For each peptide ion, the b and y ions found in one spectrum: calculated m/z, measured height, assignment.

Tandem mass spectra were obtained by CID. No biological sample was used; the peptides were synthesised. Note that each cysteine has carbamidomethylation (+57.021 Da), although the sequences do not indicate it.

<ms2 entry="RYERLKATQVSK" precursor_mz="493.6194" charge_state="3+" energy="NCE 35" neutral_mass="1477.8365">
<mass>147.113 167.110 225.111 231.140 234.145 303.161 320.172 333.213 359.703 381.229 423.751 437.771 449.214 459.269 461.272 509.793 515.822 562.320 573.823 580.343 605.315 623.357 633.357 661.875 666.873 718.399 761.452 874.536 917.532 1018.579 1146.638 1159.679</mass>
<int>5.4 0.1 0.1 0.2 20.5 11.8 2.2 3.7 3.2 1.4 7.2 1.8 11.6 3.0 7.8 5.7 9.0 5.6 60.0 3.4 2.6 72.1 9.4 10.3 100.0 0.8 5.8 3.9 0.2 0.1 0.1 0.3</int>
<label>"y1" "y3 2+" "b3 2+" "y4 2+" "y2" "b4 2+" "b2" "y3" "b5 2+" "y7 2+" "b6 2+" "y8 2+" "b3" "b7 2+" "y4" "b8 2+" "y9 2+" "y5" "b9 2+" "y10 2+" "b4" "b10 2+" "y6" "y11 2+" "b11 2+" "b5" "y7" "y8" "b7" "b8" "b9" "y10"</label>
</ms2>

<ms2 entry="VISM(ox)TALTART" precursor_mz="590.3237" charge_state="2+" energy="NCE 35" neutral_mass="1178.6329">
<mass>213.160 276.167 300.192 316.690 347.204 367.214 440.731 447.227 448.251 484.247 530.795 540.790 548.275 561.336 619.312 632.373 732.396 733.420 833.444 880.456 904.481 967.488 1060.582 1080.572</mass>
<int>11.6 12.5 2.9 0.1 17.2 0.3 1.2 4.0 40.3 57.9 100.0 7.2 6.5 31.0 12.7 21.2 19.7 25.6 6.7 6.8 9.0 82.1 0.9 0.7</int>
<label>"b2" "y2" "b3" "y6 2+" "y3" "y7 2+" "y8 2+" "b4" "y4" "y9 2+" "b10 2+" "y10 2+" "b5" "y5" "b6" "y6" "b7" "y7" "b8" "y8" "b9" "y9" "b10" "y10"</label>
</ms2>

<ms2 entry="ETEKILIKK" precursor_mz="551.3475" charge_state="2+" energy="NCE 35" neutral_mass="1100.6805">
<mass>231.098 251.192 275.208 301.163 360.140 388.292 414.247 436.302 478.295 486.826 501.376 601.319 614.460 714.403 742.555 827.487 871.598 955.582 972.645</mass>
<int>5.7 0.3 20.7 5.8 1.0 17.1 6.4 6.0 38.1 100.0 28.2 7.6 16.3 16.9 10.5 29.3 7.6 66.1 19.7</int>
<label>"b2" "y4 2+" "y2" "b5 2+" "b3" "y3" "b7 2+" "y7 2+" "b8 2+" "y8 2+" "y4" "b5" "y5" "b6" "y6" "b7" "y7" "b8" "y8"</label>
</ms2>

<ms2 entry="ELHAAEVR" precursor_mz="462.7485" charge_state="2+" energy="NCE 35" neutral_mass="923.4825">
<mass>175.119 226.119 243.134 273.156 274.187 341.685 375.693 380.193 398.227 403.230 451.230 474.267 522.267 545.304 651.310 682.363 750.378 795.447</mass>
<int>3.1 0.1 1.1 0.1 46.2 100.0 0.1 15.5 16.2 7.8 5.4 21.8 3.1 39.6 23.1 9.3 1.6 0.1</int>
<label>"y1" "b4 2+" "b2" "y5 2+" "y2" "y6 2+" "b7 2+" "b3" "y7 2+" "y3" "b4" "y4" "b5" "y5" "b6" "y6" "b7" "y7"</label>
</ms2>

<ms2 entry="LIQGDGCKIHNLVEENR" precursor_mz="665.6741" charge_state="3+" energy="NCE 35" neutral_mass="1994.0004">
<mass>227.175 274.127 289.162 355.234 380.203 412.255 418.204 437.225 493.260 505.754 527.282 547.247 561.790 562.296 618.811 626.344 646.315 675.353 706.359 724.888 734.870 744.334 759.400 789.409 792.383 820.894 853.930 872.429 873.442 884.923 910.952 941.465 985.514 1010.501 1122.572 1123.585 1236.615 1251.680 1411.711 1468.733</mass>
<int>10.1 0.9 9.5 8.2 2.9 2.9 4.3 1.9 4.4 14.8 5.5 21.7 16.0 16.0 18.3 7.4 21.5 9.3 5.4 7.3 35.1 3.1 12.4 8.5 16.4 100.0 15.0 5.0 19.3 68.2 3.9 4.5 6.5 8.6 1.0 2.5 0.2 0.3 0.1 0.6</int>
<label>"b2" "y4 2+" "y2" "b3" "y6 2+" "b4" "y3" "y7 2+" "b9 2+" "y8 2+" "b5" "y4" "b10 2+" "y9 2+" "b11 2+" "y10 2+" "y5" "b12 2+" "y11 2+" "b13 2+" "y12 2+" "b7" "y6" "b14 2+" "y13 2+" "y14 2+" "b15 2+" "b8" "y7" "y15 2+" "b16 2+" "y16 2+" "b9" "y8" "b10" "y9" "b11" "y10" "y11" "y12"</label>
</ms2>

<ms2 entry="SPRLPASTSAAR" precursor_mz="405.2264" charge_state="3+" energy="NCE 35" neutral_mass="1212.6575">
<mass>159.100 171.100 175.119 185.092 202.616 246.156 253.140 276.169 296.656 311.687 317.193 332.175 341.193 355.203 380.701 404.225 437.243 449.243 454.277 484.762 505.273 515.294 520.280 551.330 563.820 592.305 622.367 663.342 709.399 760.395 810.447 873.479</mass>
<int>11.8 4.2 32.3 10.4 16.4 45.7 57.6 27.5 36.1 100.0 93.5 5.8 7.7 73.8 23.7 32.4 3.4 50.4 21.9 46.2 66.3 32.0 11.7 6.9 3.3 54.6 66.9 6.2 36.5 0.3 6.6 0.3</int>
<label>"y3 2+" "b3 2+" "y1" "b2" "y4 2+" "y2" "y5 2+" "b5 2+" "y6 2+" "b6 2+" "y3" "y7 2+" "b3" "b7 2+" "y8 2+" "y4" "y9 2+" "b9 2+" "b4" "b10 2+" "y5" "y10 2+" "b11 2+" "b5" "y11 2+" "y6" "b6" "y7" "b7" "y8" "b8" "y9"</label>
</ms2>

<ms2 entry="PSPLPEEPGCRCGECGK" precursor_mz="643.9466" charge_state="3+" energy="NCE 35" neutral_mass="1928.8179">
<mass>185.092 204.134 247.107 282.145 355.633 364.165 395.229 492.282 493.208 513.699 542.210 550.229 590.736 621.324 655.258 719.779 750.367 768.305 783.837 824.847 847.420 866.361 873.374 892.363 904.441 916.890 1026.391 1064.472 1083.413 1180.466 1309.508 1535.604</mass>
<int>1.1 0.2 0.1 0.7 0.1 0.8 4.4 0.3 0.2 0.3 0.4 1.4 5.8 1.8 3.1 0.8 1.8 96.4 1.3 3.5 0.1 0.1 100.0 0.2 0.1 9.0 0.1 0.1 0.3 1.1 0.2 0.1</int>
<label>"b2" "y2" "y4 2+" "b3" "y6 2+" "y3" "b4" "b5" "y4" "y8 2+" "y9 2+" "y5" "y10 2+" "b6" "y11 2+" "y12 2+" "b7" "y13 2+" "b14 2+" "y14 2+" "b8" "y7" "y15 2+" "b16 2+" "b9" "y16 2+" "y8" "b10" "y9" "y10" "y11" "y13"</label>
</ms2>

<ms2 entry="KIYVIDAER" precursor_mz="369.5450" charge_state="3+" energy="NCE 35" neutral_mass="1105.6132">
<mass>175.119 188.103 203.128 242.186 245.616 252.663 302.158 304.162 309.205 375.199 402.237 405.250 466.758 490.226 504.318 603.310 617.402 702.378 732.429 803.466 865.441</mass>
<int>16.5 2.6 1.1 5.8 13.4 2.9 11.1 15.2 33.4 17.6 9.4 5.8 6.2 100.0 60.1 2.1 10.6 0.1 2.7 0.2 0.1</int>
<label>"y1" "y3 2+" "b3 2+" "b2" "y4 2+" "b4 2+" "y5 2+" "y2" "b5 2+" "y3" "b7 2+" "b3" "b8 2+" "y4" "b4" "y5" "b5" "y6" "b6" "b7" "y7"</label>
</ms2>

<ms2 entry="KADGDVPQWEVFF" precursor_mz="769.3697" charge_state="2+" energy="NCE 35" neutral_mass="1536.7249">
<mass>313.155 315.166 342.172 372.188 412.223 487.215 499.241 541.266 563.762 586.283 613.296 683.336 686.830 727.345 811.394 855.404 952.456 997.474 1051.525 1126.516 1166.552 1223.573 1225.585 1338.600 1372.653 1409.637</mass>
<int>26.6 0.5 0.6 0.4 6.2 4.8 0.9 9.2 8.6 80.2 36.6 2.1 100.0 6.8 8.1 1.1 69.3 11.8 4.8 16.8 0.5 0.7 58.7 0.5 2.0 0.2</int>
<label>"y2" "b3" "b7 2+" "b4" "y3" "b5" "b9 2+" "y4" "b10 2+" "b6" "b11 2+" "b7" "b12 2+" "y5" "b8" "y6" "y7" "b9" "y8" "b10" "y9" "y10" "b11" "y11" "b12" "y12"</label>
</ms2>

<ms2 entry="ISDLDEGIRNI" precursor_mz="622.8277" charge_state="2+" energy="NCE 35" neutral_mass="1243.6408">
<mass>201.123 246.145 316.150 402.246 408.714 429.234 465.256 500.259 515.330 522.770 544.261 557.280 566.286 572.352 673.304 701.394 730.325 816.421 843.409 929.505 999.511 1044.532 1113.553 1131.564</mass>
<int>5.7 13.0 21.9 100.0 0.1 13.9 1.6 11.7 16.7 4.4 34.2 92.5 12.7 47.8 17.2 42.9 11.8 60.5 49.0 17.1 45.4 30.4 8.8 12.1</int>
<label>"b2" "y2" "b3" "y3" "y7 2+" "b4" "y8 2+" "b9 2+" "y4" "y9 2+" "b5" "b10 2+" "y10 2+" "y5" "b6" "y6" "b7" "y7" "b8" "y8" "b9" "y9" "b10" "y10"</label>
</ms2>